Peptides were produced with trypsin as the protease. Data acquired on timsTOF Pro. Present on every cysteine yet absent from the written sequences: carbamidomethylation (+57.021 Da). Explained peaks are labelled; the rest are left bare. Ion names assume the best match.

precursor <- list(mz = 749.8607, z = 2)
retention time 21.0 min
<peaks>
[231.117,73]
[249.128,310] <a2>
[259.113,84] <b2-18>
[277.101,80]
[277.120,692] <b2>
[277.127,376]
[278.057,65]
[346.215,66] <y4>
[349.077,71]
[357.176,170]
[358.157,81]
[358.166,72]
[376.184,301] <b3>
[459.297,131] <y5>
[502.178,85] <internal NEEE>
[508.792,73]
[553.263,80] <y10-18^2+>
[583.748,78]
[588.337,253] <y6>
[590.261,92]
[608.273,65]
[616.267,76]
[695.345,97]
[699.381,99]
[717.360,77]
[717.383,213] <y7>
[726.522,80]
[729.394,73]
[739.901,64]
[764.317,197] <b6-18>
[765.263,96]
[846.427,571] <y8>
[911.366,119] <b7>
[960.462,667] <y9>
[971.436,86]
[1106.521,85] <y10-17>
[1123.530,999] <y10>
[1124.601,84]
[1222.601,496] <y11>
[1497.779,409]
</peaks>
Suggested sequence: EFVYNEEELAAGK
Match confidence: 0.99
Bond coverage: 8 of 12; Observed mass: 1497.707 Da; Order not shown by the fragments: E1-F2, A10-K13